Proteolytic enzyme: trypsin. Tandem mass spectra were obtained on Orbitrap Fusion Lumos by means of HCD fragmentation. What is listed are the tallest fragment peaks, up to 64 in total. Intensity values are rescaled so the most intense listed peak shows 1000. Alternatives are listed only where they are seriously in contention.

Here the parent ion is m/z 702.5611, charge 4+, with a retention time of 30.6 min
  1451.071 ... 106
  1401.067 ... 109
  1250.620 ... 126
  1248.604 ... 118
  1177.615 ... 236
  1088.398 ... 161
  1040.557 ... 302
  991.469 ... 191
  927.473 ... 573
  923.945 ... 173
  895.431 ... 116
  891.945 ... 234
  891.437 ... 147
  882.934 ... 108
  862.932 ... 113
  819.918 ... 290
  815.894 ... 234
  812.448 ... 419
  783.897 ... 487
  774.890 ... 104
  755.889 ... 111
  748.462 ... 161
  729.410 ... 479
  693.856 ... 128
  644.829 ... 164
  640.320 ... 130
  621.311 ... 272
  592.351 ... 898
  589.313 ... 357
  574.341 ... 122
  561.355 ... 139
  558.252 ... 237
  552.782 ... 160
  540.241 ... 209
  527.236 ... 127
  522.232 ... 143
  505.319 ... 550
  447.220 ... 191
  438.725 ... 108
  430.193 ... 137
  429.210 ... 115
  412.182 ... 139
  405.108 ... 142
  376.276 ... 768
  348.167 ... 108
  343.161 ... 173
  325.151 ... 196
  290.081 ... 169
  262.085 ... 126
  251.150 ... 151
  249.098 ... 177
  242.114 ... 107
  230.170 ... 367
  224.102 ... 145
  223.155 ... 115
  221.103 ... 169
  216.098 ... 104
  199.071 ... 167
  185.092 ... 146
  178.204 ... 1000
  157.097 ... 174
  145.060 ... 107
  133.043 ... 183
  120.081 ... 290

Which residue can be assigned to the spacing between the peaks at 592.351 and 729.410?
The residue matching the gap of 137.059 is histidine (H), residue mass 137.059.

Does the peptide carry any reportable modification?
Yes. Modification(s): carbamidomethylation on C7, oxidation on M20 and a TMT 6/10/11-plex tag on K24.

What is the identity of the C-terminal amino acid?
K, lysine.

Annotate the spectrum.
376.276 [y1], 505.319 [y2], 592.351 [y3], 729.410 [y4], 438.725 [y5(2+)], 991.469 [y6], 552.782 [y7(2+)], 621.311 [y8(2+)], 815.894 [y12(2+)], 185.092 [b2], 242.114 [b3], 343.161 [b4], 430.193 [b5], 558.252 [b6], 574.341 [y3-H2O], 812.448 [y5-CH4SO], 927.473 [y6-CH4SO], 1040.557 [y7-CH4SO], 1177.615 [y8-CH4SO], 589.313 [y8-CH4SO(2+)], 783.897 [y12-CH4SO(2+)], 224.102 [b3-H2O], 325.151 [b4-H2O], 412.182 [b5-H2O], 540.241 [b6-H2O], 1088.398 [b11-H2O], 157.097 [a2], 145.060 [int. SG], 216.098 [int. SQ], 223.155 [int. HL-CO], 251.150 [int. HL], 262.085 [int. C[Carbamidomethyl]E-CO], 290.081 [int. C[Carbamidomethyl]E], 405.108 [int. C[Carbamidomethyl]ED], 120.081 [Imm-F], 133.043 [Imm-C(cam)], 230.170 [whole tag]

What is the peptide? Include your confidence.
PSGTSQC[Carbamidomethyl]EDGSAGGFQHLDM[Oxidation]HSEK[TMT6plex] - 0.99

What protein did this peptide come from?
Cystathionine beta-synthase (Cbs, Q91WT9), residues 2 to 25.

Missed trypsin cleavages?
Zero.